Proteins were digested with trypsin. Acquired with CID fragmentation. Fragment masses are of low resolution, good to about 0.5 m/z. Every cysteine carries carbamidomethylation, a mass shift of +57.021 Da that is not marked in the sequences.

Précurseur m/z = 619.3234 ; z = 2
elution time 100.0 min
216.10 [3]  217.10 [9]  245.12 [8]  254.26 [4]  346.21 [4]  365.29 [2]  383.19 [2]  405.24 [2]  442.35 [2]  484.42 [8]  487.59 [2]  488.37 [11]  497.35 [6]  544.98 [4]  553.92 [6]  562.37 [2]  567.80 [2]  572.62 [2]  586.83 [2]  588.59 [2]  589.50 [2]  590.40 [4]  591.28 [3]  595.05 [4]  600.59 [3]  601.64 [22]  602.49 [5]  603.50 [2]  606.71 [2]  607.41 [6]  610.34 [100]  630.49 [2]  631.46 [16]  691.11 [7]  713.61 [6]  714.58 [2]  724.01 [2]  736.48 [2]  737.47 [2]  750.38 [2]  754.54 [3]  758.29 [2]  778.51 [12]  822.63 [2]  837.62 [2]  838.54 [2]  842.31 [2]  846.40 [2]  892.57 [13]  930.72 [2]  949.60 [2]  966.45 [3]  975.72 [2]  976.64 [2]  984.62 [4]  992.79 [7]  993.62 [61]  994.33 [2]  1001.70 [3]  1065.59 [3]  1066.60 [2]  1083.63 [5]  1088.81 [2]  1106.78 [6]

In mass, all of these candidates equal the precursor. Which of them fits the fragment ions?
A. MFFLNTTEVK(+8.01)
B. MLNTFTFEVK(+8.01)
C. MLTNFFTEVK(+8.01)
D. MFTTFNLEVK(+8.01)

Answer: C, MLTNFFTEVK(+8.01). How many b and y ions match? 8 for A, 12 for B, 16 for C and 7 for D.

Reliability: secure
Assignments:
mz,ion
254.26,y2
484.42,y4
631.46,y5
778.51,y6
892.57,y7
993.62,y8
497.35,y8 2+
1106.78,y9
553.92,y9 2+
245.12,b2
346.21,b3
607.41,b5
754.54,b6
984.62,b8
1083.63,b9
488.37,y8-H2O 2+
442.35,b4-H2O
590.40,b5-NH3
736.48,b6-H2O
966.45,b8-H2O
1065.59,b9-H2O
217.10,a2
610.34,parent-H2O 2+